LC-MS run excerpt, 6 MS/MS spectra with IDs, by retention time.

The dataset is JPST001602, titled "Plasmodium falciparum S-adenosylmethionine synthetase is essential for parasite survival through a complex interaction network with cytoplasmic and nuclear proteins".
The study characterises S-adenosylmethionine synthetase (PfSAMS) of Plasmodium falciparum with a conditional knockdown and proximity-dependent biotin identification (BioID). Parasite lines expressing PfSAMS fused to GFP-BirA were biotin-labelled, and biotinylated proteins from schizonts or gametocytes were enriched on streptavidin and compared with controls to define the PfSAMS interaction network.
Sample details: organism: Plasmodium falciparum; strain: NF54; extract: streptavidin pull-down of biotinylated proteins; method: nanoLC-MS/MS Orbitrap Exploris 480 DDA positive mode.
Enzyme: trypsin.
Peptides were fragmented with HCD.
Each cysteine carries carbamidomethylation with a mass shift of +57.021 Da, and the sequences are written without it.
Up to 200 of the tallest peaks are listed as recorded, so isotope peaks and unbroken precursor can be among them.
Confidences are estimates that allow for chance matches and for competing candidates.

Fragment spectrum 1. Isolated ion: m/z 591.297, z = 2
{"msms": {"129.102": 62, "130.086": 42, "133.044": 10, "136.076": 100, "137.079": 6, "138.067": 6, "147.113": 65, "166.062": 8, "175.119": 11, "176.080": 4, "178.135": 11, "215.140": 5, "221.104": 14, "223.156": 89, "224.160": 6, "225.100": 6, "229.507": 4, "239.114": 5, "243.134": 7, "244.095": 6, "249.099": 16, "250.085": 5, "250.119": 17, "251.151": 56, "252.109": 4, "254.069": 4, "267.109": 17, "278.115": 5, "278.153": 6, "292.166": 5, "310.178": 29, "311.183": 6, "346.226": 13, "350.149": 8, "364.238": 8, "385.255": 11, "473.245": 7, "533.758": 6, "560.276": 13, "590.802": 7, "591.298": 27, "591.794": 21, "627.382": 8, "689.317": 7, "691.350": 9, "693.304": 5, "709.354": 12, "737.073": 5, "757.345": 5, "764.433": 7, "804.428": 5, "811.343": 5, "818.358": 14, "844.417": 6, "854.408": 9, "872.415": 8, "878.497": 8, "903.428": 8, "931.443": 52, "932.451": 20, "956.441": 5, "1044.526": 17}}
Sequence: HIIEESYYK (near certain)
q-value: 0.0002
Peak labels:
y1 +K: 147.113
y2 +Y: 310.178
y3 +Y: 473.245
y4 +S: 560.276
y5 +E: 689.317
y6 +E: 818.358
y7 +I: 931.443
y8 +I: 1044.526
b2 +HI: 251.151
b3 +I: 364.238
b6 +EES: 709.354
b7 +Y: 872.415
y1-18: 129.102
y1-17: 130.086
y2-18: 292.166
b3-18: 346.226
b6-18: 691.350
b7-18: 854.408
a2: 223.156
a7: 844.417
prec^2+: 591.298
int. IE-28: 215.140
int. IE: 243.134
Y immonium: 136.076
Y immonium 13C: 137.079
a2 13C: 224.160
y2 13C: 311.183
y7 13C: 932.451

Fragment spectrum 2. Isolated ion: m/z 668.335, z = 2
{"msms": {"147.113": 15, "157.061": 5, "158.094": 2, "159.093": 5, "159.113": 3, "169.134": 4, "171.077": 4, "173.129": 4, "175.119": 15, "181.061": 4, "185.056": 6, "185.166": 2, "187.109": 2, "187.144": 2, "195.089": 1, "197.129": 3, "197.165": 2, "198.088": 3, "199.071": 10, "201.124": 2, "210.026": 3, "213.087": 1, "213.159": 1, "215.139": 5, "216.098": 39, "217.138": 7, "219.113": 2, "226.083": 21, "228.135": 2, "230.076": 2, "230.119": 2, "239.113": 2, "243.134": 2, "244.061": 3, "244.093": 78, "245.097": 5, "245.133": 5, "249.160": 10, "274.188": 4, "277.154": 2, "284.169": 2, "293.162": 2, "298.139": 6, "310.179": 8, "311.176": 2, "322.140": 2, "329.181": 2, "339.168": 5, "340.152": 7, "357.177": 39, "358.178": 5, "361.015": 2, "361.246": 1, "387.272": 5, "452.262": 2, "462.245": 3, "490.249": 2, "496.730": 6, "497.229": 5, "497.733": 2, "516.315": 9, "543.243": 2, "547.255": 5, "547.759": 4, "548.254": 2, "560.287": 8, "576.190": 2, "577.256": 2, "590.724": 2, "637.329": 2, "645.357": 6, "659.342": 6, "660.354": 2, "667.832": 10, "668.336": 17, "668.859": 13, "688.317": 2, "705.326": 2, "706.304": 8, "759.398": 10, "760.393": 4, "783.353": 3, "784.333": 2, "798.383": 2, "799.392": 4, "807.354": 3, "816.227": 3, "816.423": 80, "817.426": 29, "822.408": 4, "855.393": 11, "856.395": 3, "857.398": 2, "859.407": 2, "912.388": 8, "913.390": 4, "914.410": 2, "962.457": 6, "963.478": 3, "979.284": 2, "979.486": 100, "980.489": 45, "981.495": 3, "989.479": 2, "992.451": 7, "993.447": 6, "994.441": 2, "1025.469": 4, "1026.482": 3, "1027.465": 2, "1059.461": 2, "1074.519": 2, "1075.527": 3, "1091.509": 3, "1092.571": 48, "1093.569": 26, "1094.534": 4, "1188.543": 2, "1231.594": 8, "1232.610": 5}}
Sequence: NELYGNEEIVR (near certain)
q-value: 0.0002
Peak labels:
y1 +R: 175.119
y2 +V: 274.188
y3 +I: 387.272
y4 +E: 516.315
y5 +E: 645.357
y6 +N: 759.398
y7 +G: 816.423
y8 +Y: 979.486
y8^2+: 490.249
y9 +L: 1092.571
b2 +NE: 244.093
b3 +L: 357.177
y1-17: 158.094
y7-17: 799.392
y8-17: 962.457
b2-18: 226.083
b3-18: 339.168
b3-17: 340.152
a2: 216.098
a3: 329.181
prec^2+: 668.336
int. IV-28: 185.166
int. IV: 213.159
int. EL-28: 215.139
int. EL: 243.134
int. LY-28: 249.160
int. LY: 277.154
b2 13C: 245.097
b3 13C: 358.178
y7 13C: 817.426
y8 13C: 980.489
y8 13C2: 981.495
y9 13C: 1093.569

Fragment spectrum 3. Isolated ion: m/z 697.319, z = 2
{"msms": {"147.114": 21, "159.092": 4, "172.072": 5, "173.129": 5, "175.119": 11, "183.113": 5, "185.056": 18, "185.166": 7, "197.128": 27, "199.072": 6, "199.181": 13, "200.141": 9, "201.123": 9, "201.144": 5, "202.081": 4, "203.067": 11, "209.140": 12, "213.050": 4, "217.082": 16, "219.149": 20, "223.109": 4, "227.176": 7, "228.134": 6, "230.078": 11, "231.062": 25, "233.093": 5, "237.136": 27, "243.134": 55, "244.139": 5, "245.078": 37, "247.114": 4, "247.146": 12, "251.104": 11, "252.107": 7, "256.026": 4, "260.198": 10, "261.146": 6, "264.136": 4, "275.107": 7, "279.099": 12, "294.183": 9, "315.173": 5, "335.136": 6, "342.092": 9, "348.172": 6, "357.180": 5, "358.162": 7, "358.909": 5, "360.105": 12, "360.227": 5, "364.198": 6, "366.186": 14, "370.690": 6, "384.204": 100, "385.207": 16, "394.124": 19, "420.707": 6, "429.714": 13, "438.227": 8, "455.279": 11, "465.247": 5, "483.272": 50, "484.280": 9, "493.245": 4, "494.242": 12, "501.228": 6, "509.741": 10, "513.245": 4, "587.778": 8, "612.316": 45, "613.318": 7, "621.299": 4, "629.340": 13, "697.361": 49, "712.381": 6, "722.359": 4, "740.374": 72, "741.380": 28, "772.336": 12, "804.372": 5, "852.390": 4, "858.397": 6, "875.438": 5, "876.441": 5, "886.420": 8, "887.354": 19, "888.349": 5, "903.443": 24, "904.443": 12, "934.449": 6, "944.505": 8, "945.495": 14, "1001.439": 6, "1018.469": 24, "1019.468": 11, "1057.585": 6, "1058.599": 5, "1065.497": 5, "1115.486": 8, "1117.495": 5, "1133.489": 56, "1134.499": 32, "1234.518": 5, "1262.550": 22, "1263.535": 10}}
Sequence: FVHVEQYDDEL (near certain)
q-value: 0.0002
Peak labels:
y2 +EL: 261.146
b2 +FV: 247.146
b3 +H: 384.204
b4 +V: 483.272
b5 +E: 612.316
b6 +Q: 740.374
b6^2+: 370.690
b7 +Y: 903.443
b8 +D: 1018.469
b8^2+: 509.741
b9 +D: 1133.489
b10 +E: 1262.550
y2-18: 243.134
y3-18: 358.162
b6-18: 722.359
b7-17: 886.420
b8-17: 1001.439
b8-17^2+: 501.228
b9-18: 1115.486
a2: 219.149
a4: 455.279
a6: 712.381
int. DD-28: 203.067
int. VH-28: 209.140
int. DE-28: 217.082
int. DD: 231.062
int. VH: 237.136
int. DE: 245.078
int. YD-28: 251.104
int. YD: 279.099
int. DDE-18: 342.092
int. VEQ: 357.180
int. DDE: 360.105
int. YDD: 394.124
int. VHVE: 465.247
int. HVEQ: 494.242
y2-18 13C: 244.139
b3 13C: 385.207
b4 13C: 484.280
b5 13C: 613.318
b6 13C: 741.380
b7 13C: 904.443
b8 13C: 1019.468
b9 13C: 1134.499

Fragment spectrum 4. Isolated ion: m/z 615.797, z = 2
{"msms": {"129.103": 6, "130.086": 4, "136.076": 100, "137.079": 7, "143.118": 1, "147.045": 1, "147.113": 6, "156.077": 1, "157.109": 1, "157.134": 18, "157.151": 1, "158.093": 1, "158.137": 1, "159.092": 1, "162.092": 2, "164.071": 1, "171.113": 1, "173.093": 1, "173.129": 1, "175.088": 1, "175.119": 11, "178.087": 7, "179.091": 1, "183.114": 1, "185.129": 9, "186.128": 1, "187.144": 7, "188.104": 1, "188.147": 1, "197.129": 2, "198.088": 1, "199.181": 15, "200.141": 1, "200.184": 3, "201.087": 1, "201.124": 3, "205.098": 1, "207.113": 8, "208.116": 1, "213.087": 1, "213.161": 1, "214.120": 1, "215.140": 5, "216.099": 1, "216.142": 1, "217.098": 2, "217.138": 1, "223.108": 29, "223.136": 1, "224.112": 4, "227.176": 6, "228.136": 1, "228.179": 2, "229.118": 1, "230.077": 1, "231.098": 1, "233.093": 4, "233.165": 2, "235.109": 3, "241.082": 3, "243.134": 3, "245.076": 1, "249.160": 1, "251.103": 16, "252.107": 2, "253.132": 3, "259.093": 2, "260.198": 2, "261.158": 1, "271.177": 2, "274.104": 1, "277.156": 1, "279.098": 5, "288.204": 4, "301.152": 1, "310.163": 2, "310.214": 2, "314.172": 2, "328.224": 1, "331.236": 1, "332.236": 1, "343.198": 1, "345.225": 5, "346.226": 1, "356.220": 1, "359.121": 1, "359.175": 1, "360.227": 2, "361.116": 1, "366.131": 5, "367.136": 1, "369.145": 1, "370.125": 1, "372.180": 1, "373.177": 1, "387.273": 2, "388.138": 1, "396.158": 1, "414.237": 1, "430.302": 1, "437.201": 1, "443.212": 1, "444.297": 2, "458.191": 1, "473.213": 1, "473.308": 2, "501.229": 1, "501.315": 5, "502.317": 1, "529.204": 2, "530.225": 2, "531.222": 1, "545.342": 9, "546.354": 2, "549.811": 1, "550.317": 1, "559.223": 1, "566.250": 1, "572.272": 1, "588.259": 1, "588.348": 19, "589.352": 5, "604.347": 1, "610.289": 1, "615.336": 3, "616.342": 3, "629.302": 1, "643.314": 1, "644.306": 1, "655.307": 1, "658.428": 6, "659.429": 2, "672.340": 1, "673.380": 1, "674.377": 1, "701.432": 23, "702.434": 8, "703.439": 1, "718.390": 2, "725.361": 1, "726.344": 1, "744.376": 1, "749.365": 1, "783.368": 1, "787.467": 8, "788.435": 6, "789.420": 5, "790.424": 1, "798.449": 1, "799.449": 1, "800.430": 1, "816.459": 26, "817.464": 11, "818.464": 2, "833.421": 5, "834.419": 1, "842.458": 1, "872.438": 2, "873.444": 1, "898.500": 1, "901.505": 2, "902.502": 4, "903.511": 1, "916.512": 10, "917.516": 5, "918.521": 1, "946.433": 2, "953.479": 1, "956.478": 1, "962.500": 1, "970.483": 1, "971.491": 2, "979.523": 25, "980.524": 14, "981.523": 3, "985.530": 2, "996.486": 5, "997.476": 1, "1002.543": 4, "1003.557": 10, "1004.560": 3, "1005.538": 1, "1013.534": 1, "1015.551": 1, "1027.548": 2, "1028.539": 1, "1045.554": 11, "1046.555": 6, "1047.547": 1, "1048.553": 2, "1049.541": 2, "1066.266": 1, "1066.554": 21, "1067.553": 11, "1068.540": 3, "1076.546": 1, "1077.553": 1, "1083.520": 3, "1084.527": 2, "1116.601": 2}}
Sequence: FSYDNMLNVK (near certain)
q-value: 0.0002
Peak labels:
y1 +K: 147.113
y3 +NV: 360.227
y4 +L: 473.308
y5 +M: 604.347
y6 +N: 718.390
y7 +D: 833.421
y8 +Y: 996.486
y9 +S: 1083.520
b2 +FS: 235.109
y1-18: 129.103
y1-17: 130.086
y3-17: 343.198
b2-18: 217.098
a2: 207.113
int. NML: 359.175
int. DNM: 361.116
int. SYD: 366.131
Y immonium: 136.076
Y immonium 13C: 137.079
a2 13C: 208.116
int. SYD 13C: 367.136
y7 13C: 834.419
y9 13C: 1084.527
Probable co-eluting peptide: ALEEEITVGLR, 2+, precursor 615.34. Ions: y1 175.119, b2 185.129, y2 288.204, b3 314.172, y3 345.225, b4 443.212, y4 444.297, y5 545.342, y6 658.428, y7 787.467, y8 916.512, y9 1045.554

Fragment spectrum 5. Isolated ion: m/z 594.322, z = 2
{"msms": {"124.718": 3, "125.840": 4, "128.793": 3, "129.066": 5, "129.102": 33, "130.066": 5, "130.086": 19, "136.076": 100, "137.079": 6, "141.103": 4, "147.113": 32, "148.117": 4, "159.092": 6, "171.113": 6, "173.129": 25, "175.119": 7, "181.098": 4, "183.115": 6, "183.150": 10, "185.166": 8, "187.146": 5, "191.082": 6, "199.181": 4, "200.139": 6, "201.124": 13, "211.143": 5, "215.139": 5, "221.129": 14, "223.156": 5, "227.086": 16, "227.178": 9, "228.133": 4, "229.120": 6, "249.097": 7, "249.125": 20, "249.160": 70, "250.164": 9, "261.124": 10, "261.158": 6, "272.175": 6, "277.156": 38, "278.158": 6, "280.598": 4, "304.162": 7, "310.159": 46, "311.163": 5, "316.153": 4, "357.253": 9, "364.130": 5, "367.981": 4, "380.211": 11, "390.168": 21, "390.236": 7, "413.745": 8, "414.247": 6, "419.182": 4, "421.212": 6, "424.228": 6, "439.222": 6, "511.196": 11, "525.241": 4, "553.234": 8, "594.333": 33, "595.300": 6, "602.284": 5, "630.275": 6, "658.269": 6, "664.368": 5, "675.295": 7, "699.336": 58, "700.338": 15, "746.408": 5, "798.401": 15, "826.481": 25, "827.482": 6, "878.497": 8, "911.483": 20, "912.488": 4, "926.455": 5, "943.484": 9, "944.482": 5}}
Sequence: YILVPYEYK (near certain)
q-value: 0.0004
Peak labels:
y1 +K: 147.113
y3 +EY: 439.222
y4 +Y: 602.284
y5 +P: 699.336
y6 +V: 798.401
y7 +L: 911.483
b2 +YI: 277.156
b3 +L: 390.236
y1-18: 129.102
y1-17: 130.086
y3-18: 421.212
a2: 249.160
int. IL-28: 199.181
int. IL: 227.178
int. PY: 261.124
int. PYE: 390.168
Y immonium: 136.076
Y immonium 13C: 137.079
y1 13C: 148.117
a2 13C: 250.164
b2 13C: 278.158
y5 13C: 700.338
y7 13C: 912.488

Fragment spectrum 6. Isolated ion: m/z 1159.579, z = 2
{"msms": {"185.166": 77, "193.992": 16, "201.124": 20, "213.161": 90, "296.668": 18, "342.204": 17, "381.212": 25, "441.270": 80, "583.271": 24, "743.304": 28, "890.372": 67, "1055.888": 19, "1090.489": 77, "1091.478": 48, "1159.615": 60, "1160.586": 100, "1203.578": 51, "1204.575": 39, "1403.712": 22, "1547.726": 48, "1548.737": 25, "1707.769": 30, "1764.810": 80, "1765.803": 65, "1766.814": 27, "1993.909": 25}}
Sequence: IVLDIGCGSSIISLFCSDYAK (near certain)
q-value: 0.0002
Peak labels:
y3 +YAK: 381.212
y5 +SD: 583.271
y6 +C: 743.304
y7 +F: 890.372
y9 +SL: 1090.489
y10 +I: 1203.578
y12 +SI: 1403.712
y14 +GS: 1547.726
y15 +C: 1707.769
y16 +G: 1764.810
b2 +IV: 213.161
b4 +LD: 441.270
y2-17: 201.124
a2: 185.166
int. LDI: 342.204
y10 13C: 1204.575
y14 13C: 1548.737
y16 13C: 1765.803
y16 13C2: 1766.814